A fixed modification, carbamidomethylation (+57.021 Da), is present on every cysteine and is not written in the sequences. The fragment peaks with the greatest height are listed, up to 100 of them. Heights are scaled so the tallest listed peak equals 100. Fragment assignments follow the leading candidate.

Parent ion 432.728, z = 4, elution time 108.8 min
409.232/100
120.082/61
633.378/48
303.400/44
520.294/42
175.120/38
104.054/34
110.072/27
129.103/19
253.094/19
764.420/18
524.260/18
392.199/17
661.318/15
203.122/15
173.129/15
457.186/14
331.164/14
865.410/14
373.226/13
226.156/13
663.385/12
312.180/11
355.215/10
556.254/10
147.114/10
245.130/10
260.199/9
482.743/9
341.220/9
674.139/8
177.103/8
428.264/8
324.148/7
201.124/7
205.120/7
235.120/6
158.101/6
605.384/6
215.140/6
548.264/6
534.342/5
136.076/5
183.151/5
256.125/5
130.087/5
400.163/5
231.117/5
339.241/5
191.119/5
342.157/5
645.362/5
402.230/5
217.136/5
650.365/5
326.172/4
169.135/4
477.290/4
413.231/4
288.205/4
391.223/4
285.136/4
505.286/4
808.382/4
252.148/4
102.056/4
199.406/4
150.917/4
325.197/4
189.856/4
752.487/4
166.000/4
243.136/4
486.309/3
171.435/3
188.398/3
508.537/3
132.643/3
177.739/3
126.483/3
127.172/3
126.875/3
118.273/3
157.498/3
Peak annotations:
* 175.12 = y1 +R
* 312.18 = y2 +H
* 409.23 = y3 +P
* 205.12 = y3 2+
* 524.26 = y4 +D
* 661.32 = y5 +H
* 331.16 = y5 2+
* 808.38 = y6 +F
* 865.41 = y7 +G
* 482.74 = y8 2+ +V
* 548.26 = y9 2+ +M
* 226.16 = b2 +KP
* 373.23 = b3 +F
* 520.29 = b4 +F
* 633.38 = b5 +L
* 764.42 = b6 +M
* 391.22 = y3-H2O
* 355.22 = b3-H2O
* 605.38 = a5
* 203.12 = int MV-CO
* 217.14 = int PF-CO
* 231.12 = int MV
* 235.12 = int PH
* 245.13 = int PF
* 253.09 = int HD
* 285.14 = int FH
* 342.16 = int GFH
* 392.20 = int PFF
* 400.16 = int FHD
* 457.19 = int GFHD
* 505.29 = int PFFL
* 104.05 = immonium M
* 110.07 = immonium H
* 120.08 = immonium F
Ranking: {"KPFFLMVGFHDPHR": 0.99}
Modified residues: none
Formula: C83H118N22O17S
Calculated mass: 1726.8766 Da
Matched intensity: 66%
Cleavages seen: 12 of 13
Taxon: Drosophila melanogaster

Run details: The biological material was derived from Drosophila melanogaster. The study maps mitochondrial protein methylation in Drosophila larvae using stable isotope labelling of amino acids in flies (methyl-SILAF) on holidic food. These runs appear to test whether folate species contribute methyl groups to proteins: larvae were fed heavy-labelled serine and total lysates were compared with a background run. The protease used was trypsin. For these spectra the fragmentation method was HCD.